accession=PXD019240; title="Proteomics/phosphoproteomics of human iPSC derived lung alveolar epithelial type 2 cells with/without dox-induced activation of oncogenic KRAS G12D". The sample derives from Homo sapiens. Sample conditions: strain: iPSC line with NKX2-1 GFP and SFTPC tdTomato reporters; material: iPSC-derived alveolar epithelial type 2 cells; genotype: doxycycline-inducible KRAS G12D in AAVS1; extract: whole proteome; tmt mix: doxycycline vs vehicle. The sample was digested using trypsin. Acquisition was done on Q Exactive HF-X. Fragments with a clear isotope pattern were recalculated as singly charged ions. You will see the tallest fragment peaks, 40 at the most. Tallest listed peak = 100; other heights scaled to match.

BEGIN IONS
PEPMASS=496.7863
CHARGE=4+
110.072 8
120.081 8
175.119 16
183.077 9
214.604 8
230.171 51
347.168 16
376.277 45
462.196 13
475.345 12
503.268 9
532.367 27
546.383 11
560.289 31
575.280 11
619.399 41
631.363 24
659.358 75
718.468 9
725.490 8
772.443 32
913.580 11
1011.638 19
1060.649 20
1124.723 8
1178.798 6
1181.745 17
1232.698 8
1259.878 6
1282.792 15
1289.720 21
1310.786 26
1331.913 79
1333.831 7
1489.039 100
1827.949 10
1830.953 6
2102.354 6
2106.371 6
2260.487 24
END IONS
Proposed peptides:
- (+229.16)-HK(+229.16)SLSLGEVLDGDR (99%)
PTMs: a TMT 6/10/11-plex tag on the N-terminus and a TMT 6/10/11-plex tag on K2 | Theoretical neutral mass: 1983.1155 Da | Explained intensity: 23% | Bonds covered: 8 of 13 | Protein match: Transmembrane 9 superfamily member 1 (TM9SF1, O15321) | Position in protein: 74-87 | Neutral mass: 1983.116 Da | Residues the ladder does not order: H1-S5, G12-D13
Identified fragments: y1 175.119; y3 347.168; y4 462.196; y5 575.280; b5 1011.638; b6 1124.723; b7 1181.745; b8 1310.786; a8 1282.792; H immonium 110.072; intact tag 230.171